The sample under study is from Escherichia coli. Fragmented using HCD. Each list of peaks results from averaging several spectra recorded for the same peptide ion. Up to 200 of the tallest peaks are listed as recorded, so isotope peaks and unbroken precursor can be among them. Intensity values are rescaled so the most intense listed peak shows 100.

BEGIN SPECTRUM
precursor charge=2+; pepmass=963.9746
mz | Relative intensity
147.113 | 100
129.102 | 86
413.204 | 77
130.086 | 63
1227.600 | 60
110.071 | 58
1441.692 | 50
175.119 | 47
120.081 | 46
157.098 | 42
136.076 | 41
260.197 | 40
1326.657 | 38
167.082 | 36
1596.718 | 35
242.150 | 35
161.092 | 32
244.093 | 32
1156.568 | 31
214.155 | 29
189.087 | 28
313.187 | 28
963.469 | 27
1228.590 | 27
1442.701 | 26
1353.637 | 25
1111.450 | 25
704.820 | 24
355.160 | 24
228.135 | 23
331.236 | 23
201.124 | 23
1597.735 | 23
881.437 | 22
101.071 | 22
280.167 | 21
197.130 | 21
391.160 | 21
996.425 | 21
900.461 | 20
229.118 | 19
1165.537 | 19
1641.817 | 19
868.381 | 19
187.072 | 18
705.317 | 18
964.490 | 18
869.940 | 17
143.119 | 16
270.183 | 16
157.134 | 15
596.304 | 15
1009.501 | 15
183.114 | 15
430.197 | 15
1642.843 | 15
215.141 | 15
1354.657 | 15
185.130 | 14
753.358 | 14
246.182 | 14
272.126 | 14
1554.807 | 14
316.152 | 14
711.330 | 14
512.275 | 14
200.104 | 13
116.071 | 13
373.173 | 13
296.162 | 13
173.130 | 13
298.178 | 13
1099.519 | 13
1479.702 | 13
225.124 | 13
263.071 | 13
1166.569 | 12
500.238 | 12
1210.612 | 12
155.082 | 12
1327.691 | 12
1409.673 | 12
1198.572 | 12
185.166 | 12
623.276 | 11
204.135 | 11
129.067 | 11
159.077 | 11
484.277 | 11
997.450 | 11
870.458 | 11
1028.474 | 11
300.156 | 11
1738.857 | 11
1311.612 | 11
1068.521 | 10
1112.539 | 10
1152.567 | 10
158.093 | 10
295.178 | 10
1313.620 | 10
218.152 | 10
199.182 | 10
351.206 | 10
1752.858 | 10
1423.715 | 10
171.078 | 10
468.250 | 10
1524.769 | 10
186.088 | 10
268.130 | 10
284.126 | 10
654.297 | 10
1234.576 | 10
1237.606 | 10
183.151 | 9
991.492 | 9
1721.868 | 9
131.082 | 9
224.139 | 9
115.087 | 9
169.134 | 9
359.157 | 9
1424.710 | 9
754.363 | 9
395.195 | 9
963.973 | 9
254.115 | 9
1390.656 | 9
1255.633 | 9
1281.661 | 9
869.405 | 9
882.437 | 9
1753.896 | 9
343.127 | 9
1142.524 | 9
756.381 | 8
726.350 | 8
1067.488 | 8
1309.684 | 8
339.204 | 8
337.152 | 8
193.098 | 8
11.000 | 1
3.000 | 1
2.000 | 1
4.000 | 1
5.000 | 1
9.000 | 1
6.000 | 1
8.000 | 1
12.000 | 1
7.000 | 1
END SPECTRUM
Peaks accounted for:
- 101.071: imm(Q)
- 120.081: imm(F)
- 129.102: y(1)-H2O
- 130.086: y(1)-NH3
- 147.113: y(1)
- 161.092: a(2)
- 171.078: b(2)-H2O
- 189.087: b(2)
- 254.115: internal-SPS-H2O
- 260.197: y(2)
- 268.130: b(3)-H2O
- 272.126: internal-SPS
- 280.167: internal-PSI-H2O
- 298.178: internal-PSI
- 316.152: internal-SID
- 331.236: y(3)
- 355.160: b(4)-H2O
- 373.173: b(4)
- 413.204: internal-PSID
- 468.250: y(4)
- 512.275: internal-PSIDV
- 596.304: y(5)
- 711.330: y(6)
- 869.940: y(16)++
- 881.437: y(8)
- 882.437: y(8) 13C
- 900.461: b(9)-H2O
- 963.973: prec++
- 964.490: prec++ 13C
- 991.492: y(9)-H2O
- 1009.501: y(9)
- 1156.568: y(10)
- 1227.600: y(11)
- 1228.590: y(11) 13C
- 1326.657: y(12)
- 1441.692: y(13)
- 1442.701: y(13) 13C
- 1596.718: b(15)
- 1597.735: b(15) 13C
- 1641.817: y(15)
- 1642.843: y(15) 13C
- 1738.857: y(16)
Match: TSPSIDVAFQAVDQDALK + a sodium ion in place of a proton (+21.982 Da) (site open)
Assignment confidence: very high
From protein: Isoleucine--tRNA ligase (ileS, P00956); Taxon: Escherichia coli